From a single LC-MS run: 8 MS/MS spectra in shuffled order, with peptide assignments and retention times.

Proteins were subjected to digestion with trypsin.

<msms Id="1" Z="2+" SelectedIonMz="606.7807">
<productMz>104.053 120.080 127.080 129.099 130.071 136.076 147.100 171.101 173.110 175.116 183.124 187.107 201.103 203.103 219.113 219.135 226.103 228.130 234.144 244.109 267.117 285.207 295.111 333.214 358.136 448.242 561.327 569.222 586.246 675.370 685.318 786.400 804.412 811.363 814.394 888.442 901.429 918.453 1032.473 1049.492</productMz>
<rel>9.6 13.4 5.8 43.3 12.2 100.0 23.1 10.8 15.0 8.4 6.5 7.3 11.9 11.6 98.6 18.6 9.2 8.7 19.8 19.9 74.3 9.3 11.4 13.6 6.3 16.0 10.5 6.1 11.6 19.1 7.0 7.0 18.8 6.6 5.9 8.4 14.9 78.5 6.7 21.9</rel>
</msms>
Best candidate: YMNENLDVSK
Assignment confidence: very high, 99%
Interpreted peaks: 104.053 -> imm(M), 136.076 -> imm(Y), 187.107 -> int(VS), 234.144 -> y2+, 267.117 -> a2+, 295.111 -> b2+, 333.214 -> y3+, 358.136 -> int(NEN), 448.242 -> y4+, 561.327 -> y5+, 675.370 -> y6+, 786.400 -> y7-H2O+, 804.412 -> y7+, 901.429 -> y8-NH3+, 918.453 -> y8+, 1032.473 -> y9-NH3+, 1049.492 -> y9+
RT (min): 11.6

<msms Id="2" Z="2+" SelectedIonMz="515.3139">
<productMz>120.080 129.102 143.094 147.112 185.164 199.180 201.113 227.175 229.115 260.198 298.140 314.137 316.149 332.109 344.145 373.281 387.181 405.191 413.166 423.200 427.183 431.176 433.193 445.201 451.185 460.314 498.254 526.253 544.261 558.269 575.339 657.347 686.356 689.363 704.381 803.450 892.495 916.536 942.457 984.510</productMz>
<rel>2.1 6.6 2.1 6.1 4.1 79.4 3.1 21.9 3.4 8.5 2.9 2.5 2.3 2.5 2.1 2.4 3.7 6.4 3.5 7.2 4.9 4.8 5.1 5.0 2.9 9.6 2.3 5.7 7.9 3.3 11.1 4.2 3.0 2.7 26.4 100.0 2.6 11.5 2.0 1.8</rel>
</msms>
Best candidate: LIVEDSLLK
Assignment confidence: very high, 99%
Interpreted peaks: 129.102 -> y1-H2O+, 147.112 -> y1+, 199.180 -> a2+, 227.175 -> b2+, 260.198 -> y2+, 298.140 -> int(DSL-H2O), 316.149 -> int(DSL), 332.109 -> int(EDS), 344.145 -> int(VED), 373.281 -> y3+, 431.176 -> int(VEDS), 460.314 -> y4+, 575.339 -> y5+, 657.347 -> b6+, 704.381 -> y6+, 803.450 -> y7+, 916.536 -> y8+
RT (min): 39.8

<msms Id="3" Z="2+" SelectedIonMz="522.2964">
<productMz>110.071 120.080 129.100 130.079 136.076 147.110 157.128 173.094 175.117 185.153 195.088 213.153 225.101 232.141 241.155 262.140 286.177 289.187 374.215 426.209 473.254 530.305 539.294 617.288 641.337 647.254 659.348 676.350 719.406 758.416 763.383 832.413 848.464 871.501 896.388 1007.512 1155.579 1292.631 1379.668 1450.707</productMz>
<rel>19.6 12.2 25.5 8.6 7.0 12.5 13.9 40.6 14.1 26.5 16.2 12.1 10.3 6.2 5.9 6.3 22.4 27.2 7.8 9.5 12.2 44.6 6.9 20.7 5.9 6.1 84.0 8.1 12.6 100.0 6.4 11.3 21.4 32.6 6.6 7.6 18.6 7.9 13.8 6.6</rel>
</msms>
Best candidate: TAIVEGVAQR
Assignment confidence: very high, 99%
Interpreted peaks: 173.094 -> b2+, 175.117 -> y1+, 286.177 -> b3+, 374.215 -> y3+, 530.305 -> y5+, 641.337 -> y6-H2O+, 659.348 -> y6+, 758.416 -> y7+, 871.501 -> y8+
RT (min): 9.0

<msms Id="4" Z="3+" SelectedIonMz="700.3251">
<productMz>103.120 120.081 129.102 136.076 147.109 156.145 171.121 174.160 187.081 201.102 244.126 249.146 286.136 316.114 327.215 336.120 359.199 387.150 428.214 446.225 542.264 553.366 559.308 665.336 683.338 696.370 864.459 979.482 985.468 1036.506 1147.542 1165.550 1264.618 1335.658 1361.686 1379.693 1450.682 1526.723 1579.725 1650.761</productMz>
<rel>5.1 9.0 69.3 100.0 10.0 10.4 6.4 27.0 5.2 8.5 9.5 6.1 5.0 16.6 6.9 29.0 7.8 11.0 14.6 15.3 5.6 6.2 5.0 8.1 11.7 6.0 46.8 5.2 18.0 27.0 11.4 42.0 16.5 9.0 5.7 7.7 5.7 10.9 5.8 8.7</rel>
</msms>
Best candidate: DGYLAEDAVEGDPAHISPDK
Assignment confidence: very high, 99%
Interpreted peaks: 129.102 -> y1-H2O+, 136.076 -> imm(Y), 316.114 -> int(AED), 336.120 -> b3+, 387.150 -> int(AEDA), 428.214 -> y4-H2O+, 446.225 -> y4+, 559.308 -> y5+, 696.370 -> y6+, 864.459 -> y8+, 979.482 -> y9+, 1036.506 -> y10+, 1147.542 -> y11-H2O+, 1165.550 -> y11+, 1264.618 -> y12+, 1335.658 -> y13+, 1450.682 -> y14+, 1579.725 -> y15+, 1650.761 -> y16+
RT (min): 28.5

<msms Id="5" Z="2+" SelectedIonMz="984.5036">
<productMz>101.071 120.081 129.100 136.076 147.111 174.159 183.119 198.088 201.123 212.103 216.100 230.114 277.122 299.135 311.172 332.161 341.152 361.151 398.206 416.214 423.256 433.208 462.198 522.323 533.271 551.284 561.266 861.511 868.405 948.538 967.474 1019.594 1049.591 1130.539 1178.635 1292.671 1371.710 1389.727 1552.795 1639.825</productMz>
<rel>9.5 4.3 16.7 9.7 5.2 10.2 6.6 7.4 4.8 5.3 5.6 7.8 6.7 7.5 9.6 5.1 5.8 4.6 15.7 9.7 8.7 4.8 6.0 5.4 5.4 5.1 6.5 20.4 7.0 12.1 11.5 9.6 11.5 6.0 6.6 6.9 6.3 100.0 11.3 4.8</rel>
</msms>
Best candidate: VTQSYPNETSPLEVYLK
Assignment confidence: very high, 99%
Interpreted peaks: 101.071 -> imm(Q), 136.076 -> imm(Y), 147.111 -> y1+, 198.088 -> int(QS-H2O), 201.123 -> b2+, 212.103 -> int(PN), 216.100 -> int(QS), 230.114 -> int(TQ), 311.172 -> b3-H2O+, 398.206 -> b4-H2O+, 416.214 -> b4+, 423.256 -> y3+, 462.198 -> int(SYPN), 522.323 -> y4+, 561.266 -> b5-H2O+, 861.511 -> y7+, 948.538 -> y8+, 1049.591 -> y9+, 1178.635 -> y10+, 1292.671 -> y11+, 1371.710 -> y12-H2O+, 1389.727 -> y12+, 1552.795 -> y13+, 1639.825 -> y14+
RT (min): 47.6

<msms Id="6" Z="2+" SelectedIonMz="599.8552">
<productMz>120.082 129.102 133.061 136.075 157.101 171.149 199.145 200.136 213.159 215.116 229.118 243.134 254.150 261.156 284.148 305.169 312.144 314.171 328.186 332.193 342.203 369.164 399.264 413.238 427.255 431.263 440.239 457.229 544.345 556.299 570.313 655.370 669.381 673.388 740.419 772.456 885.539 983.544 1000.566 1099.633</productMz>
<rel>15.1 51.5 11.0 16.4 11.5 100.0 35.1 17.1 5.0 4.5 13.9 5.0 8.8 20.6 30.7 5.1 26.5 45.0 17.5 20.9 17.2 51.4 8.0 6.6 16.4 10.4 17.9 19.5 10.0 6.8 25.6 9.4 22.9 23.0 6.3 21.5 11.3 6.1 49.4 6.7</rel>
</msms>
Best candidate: VVDLVELVAKN
Assignment confidence: very high, 99%
Interpreted peaks: 133.061 -> y1+, 171.149 -> a2+, 199.145 -> b2+, 213.159 -> int(LV), 229.118 -> int(DL), 243.134 -> int(EL), 261.156 -> y2+, 314.171 -> b3+, 328.186 -> int(VDL), 332.193 -> y3+, 342.203 -> int(LVE), 413.238 -> int(ELVA), 427.255 -> b4+, 431.263 -> y4+, 457.229 -> int(DLVE), 544.345 -> y5+, 655.370 -> b6+, 673.388 -> y6+, 772.456 -> y7+, 885.539 -> y8+, 983.544 -> y9-NH3+, 1000.566 -> y9+, 1099.633 -> y10+
RT (min): 52.4

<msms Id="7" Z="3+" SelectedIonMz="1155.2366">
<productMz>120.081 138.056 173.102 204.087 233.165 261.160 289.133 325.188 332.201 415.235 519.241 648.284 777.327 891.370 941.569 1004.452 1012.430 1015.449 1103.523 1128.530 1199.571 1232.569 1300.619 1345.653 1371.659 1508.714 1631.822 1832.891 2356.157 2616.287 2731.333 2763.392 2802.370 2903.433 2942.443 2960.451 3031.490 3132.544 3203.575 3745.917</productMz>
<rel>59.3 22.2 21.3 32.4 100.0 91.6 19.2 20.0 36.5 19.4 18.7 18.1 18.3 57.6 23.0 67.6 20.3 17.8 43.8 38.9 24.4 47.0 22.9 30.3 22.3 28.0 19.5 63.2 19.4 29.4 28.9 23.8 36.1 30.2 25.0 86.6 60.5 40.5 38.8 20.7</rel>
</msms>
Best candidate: LFATAGTADFISEHGIPVQYLEVLNEENEEK
Assignment confidence: very high, 99%
Interpreted peaks: 120.081 -> imm(F), 233.165 -> a2+, 261.160 -> b2+, 325.188 -> int(PVQ), 332.201 -> b3+, 415.235 -> b4-H2O+, 519.241 -> y4+, 648.284 -> y5+, 777.327 -> y6+, 891.370 -> y7+, 1004.452 -> y8+, 1103.523 -> y9+, 1232.569 -> y10+, 1345.653 -> y11+, 1508.714 -> y12+, 1631.822 -> b16+, 1832.891 -> y15+, 2356.157 -> y20+, 2616.287 -> y22+, 2731.333 -> y23+, 2802.370 -> y24+, 2903.433 -> y25+, 2942.443 -> y26-H2O+, 2960.451 -> y26+, 3031.490 -> y27+, 3132.544 -> y28+, 3203.575 -> y29+
RT (min): 71.4

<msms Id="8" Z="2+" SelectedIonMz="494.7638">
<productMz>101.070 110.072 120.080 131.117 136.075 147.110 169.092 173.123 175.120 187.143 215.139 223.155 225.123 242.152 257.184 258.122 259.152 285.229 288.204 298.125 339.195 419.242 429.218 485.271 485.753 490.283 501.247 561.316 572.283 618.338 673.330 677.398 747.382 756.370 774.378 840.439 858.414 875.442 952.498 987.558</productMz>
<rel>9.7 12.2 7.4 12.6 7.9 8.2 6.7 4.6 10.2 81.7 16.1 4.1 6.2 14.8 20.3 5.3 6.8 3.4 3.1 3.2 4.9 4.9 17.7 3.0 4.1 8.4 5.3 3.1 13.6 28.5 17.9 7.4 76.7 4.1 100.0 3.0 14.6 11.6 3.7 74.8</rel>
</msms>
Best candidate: IQEGAAMIR
Assignment confidence: very high, 99%
Interpreted peaks: 101.070 -> imm(Q), 175.120 -> y1+, 225.123 -> b2-NH3+, 242.152 -> b2+, 288.204 -> y2+, 419.242 -> y3+, 429.218 -> y8-H2O++, 485.753 -> precursor-H2O++, 490.283 -> y4+, 561.316 -> y5+, 618.338 -> y6+, 747.382 -> y7+, 858.414 -> y8-NH3+, 875.442 -> y8+
RT (min): 9.6